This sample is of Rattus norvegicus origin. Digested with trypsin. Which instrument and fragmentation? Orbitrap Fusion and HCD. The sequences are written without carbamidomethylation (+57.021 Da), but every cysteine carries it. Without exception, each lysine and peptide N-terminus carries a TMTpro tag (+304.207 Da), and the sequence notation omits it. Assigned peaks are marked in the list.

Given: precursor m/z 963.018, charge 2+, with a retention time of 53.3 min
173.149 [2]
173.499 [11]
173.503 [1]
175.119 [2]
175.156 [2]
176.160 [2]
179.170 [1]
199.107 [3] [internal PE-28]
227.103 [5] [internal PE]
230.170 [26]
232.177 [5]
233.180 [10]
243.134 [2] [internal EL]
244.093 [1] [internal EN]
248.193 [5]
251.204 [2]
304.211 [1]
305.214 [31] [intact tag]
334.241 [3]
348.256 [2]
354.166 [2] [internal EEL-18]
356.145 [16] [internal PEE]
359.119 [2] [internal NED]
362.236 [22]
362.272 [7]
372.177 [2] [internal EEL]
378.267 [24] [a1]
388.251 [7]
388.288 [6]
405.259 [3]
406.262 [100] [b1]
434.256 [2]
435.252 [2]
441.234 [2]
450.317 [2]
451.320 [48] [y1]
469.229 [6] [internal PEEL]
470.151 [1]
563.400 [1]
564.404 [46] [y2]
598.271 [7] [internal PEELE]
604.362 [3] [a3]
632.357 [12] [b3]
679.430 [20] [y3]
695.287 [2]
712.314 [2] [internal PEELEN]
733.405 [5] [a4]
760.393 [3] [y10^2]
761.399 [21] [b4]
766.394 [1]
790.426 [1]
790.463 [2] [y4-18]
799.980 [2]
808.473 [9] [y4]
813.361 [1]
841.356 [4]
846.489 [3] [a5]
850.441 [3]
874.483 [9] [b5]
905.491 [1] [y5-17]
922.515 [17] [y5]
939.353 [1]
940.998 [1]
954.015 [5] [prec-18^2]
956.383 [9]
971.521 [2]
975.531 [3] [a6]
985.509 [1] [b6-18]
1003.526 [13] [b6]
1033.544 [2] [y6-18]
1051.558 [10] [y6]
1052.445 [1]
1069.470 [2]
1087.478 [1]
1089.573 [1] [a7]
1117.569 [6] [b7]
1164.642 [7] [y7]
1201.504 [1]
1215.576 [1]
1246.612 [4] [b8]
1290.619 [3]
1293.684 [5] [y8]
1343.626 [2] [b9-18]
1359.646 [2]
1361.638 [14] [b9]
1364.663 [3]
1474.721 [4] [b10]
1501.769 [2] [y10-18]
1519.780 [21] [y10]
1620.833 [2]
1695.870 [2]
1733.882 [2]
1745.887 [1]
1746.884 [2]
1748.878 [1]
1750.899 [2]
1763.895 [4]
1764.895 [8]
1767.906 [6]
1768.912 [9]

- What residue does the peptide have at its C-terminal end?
  Lysine, written K.

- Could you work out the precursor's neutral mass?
  1924.021 Da, which is the difference m/z − 1.00728 multiplied by 2.

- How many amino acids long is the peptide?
  Number of residues: 11.

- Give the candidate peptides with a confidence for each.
  1) TPEELENEDLK [99%]

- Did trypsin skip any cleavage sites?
  Zero missed sites.

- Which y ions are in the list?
  y1, y2, y3, y4, y5, y6, y7, y8 and y10.

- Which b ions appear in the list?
  b1, b3, b4, b5, b6, b7, b8, b9 and b10.